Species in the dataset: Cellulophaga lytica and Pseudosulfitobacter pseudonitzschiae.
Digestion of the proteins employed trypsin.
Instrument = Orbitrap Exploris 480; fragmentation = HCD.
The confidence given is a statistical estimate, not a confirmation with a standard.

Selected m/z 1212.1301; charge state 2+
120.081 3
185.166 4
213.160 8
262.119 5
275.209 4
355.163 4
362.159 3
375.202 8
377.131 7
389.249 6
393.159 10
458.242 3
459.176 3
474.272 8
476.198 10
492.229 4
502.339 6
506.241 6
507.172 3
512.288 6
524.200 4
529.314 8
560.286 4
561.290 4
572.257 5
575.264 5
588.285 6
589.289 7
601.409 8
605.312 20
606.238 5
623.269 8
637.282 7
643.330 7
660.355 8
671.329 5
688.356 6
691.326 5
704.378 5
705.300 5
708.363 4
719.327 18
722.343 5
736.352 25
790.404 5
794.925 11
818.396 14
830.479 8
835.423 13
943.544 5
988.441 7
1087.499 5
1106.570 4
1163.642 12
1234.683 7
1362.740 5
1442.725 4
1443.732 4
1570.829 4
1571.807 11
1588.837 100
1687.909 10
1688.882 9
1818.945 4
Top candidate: VLFNMMVPEQAGYINDVLNKK
Assignment confidence: 0.99
Next best: -
Chemical formula: C109H175N27O31S2
Cleavages seen: 13 of 20
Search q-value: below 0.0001
Source protein: DNA-directed RNA polymerase subunit beta' (rpoC, F0RA29)
Protein positions: 595-615
Precursor neutral mass: 2422.246 Da
Stretches of unproven order: V1-L2, F3-N4, P8-E9, G12-I14, N15-D16
Assignments: y2 at 275.209; y3 at 389.249; y4 at 502.339; y5 at 601.409; y7 at 830.479; y10 at 1163.642; y11 at 1234.683; y12 at 1362.740; y14 at 1588.837; y14++ at 794.925; y15 at 1687.909; y16 at 1818.945; b2 at 213.160; b4 at 474.272; b5 at 605.312; b6 at 736.352; b7 at 835.423; y14-H2O at 1570.829; y14-NH3 at 1571.807; b5-NH3 at 588.285; b6-NH3 at 719.327; b7-NH3 at 818.396; a2 at 185.166; a6 at 708.363; internal FN at 262.119; internal PEQ at 355.163; internal MMV at 362.159; internal LFN at 375.202; internal NMM at 377.131; internal FNM at 393.159; internal NMMV at 476.198; internal LFNM at 506.241; internal FNMM at 524.200; immonium F at 120.081